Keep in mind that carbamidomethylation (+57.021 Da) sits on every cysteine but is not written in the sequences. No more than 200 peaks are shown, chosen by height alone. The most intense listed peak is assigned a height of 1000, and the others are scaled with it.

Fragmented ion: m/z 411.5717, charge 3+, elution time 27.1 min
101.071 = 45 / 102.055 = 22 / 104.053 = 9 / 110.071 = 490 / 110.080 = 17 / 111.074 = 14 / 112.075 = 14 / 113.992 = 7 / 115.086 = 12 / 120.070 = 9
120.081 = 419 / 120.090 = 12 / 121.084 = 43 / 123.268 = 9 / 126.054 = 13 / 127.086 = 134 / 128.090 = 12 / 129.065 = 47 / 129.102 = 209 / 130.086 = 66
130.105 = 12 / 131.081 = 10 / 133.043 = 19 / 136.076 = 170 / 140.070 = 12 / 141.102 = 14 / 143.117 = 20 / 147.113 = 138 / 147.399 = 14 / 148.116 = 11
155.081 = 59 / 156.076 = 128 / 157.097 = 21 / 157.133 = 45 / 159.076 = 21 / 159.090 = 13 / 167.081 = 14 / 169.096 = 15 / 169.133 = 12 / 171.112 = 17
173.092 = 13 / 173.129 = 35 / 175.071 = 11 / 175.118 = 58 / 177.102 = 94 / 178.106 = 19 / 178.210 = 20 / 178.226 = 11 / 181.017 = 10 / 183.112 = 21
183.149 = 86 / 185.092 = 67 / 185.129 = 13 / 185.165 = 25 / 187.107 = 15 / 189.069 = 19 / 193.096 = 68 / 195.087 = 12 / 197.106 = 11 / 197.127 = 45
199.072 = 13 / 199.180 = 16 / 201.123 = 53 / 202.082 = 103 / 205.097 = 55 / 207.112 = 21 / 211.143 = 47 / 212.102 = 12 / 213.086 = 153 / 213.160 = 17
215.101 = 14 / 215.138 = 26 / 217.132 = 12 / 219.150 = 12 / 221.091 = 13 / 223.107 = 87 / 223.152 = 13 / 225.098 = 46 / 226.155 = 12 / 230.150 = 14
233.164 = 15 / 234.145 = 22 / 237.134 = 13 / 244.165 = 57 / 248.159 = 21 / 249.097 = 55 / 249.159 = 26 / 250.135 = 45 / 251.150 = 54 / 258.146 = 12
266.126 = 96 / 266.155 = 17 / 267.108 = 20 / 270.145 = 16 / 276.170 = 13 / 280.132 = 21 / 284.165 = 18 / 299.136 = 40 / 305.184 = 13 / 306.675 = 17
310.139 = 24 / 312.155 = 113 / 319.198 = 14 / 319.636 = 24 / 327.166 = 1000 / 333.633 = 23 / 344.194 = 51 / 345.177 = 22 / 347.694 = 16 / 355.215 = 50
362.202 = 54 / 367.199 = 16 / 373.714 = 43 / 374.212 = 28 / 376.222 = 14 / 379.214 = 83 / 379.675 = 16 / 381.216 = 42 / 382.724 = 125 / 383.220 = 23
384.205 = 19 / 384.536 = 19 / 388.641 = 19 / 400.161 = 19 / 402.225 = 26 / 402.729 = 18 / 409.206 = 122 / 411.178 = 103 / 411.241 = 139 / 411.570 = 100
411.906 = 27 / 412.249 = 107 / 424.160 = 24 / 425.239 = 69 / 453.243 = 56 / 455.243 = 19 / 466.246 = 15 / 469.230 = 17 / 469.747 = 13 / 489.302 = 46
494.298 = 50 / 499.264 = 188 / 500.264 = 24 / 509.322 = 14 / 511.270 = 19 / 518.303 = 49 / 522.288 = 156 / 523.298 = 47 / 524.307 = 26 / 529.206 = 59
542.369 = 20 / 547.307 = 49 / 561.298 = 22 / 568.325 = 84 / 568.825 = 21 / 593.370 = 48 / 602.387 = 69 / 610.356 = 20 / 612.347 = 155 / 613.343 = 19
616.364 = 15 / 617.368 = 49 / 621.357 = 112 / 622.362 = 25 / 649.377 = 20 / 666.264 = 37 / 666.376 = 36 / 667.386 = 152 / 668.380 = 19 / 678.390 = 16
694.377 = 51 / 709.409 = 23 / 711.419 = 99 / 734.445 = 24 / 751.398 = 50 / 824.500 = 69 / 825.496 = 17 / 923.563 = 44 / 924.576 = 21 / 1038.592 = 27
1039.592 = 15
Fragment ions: 147.113 is y1; 234.145 is y2; 362.202 is y3; 499.264 is y4; 250.135 is y4^2+; 612.347 is y5; 306.675 is y5^2+; 711.419 is y6; 824.500 is y7; 923.563 is y8; 1038.592 is y9; 568.325 is y10^2+; 379.214 is y10^3+; 310.139 is b3; 409.206 is b4; 522.288 is b5; 621.357 is b6; 734.445 is b7; 129.102 is y1-H2O; 130.086 is y1-NH3; 344.194 is y3-H2O; 345.177 is y3-NH3; 173.092 is y3-NH3^2+; 694.377 is y6-NH3; 347.694 is y6-NH3^2+; 177.102 is b2-H2O; 381.216 is a4; 494.298 is a5; 593.370 is a6; 411.570 is parent^3+; 312.155 is int PDV; 425.239 is int PDVL; 466.246 is int IHQS; 524.307 is int PDVLV; 101.071 is Imm-Q; 110.071 is Imm-H; 111.074 is Imm-H 13C; 130.105 is y1-H2O 13C; 148.116 is y1 13C; 178.106 is b2-H2O 13C; 411.906 is parent^3+ 13C; 500.264 is y4 13C; 523.298 is b5 13C; 568.825 is y10^2+ 13C; 613.343 is y5 13C; 622.362 is b6 13C; 825.496 is y7 13C; 924.576 is y8 13C; 1039.592 is y9 13C
Rank 1: PPDVLVIHQSK (almost certain)
Monoisotopic mass: 1231.6925 Da
Mass error: +0.6 ppm
Matched intensity: 35%
Backbone bonds with an ion: 10 of 10
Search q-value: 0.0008
Neutral mass: 1231.693 Da

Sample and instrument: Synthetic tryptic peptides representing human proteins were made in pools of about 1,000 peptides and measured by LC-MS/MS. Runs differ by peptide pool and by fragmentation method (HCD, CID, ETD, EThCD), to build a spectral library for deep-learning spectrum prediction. Recorded for this sample: run type: standard; material: synthetic tryptic peptide pool. These are HCD spectra acquired on Orbitrap Fusion ETD. Source: synthetic peptides.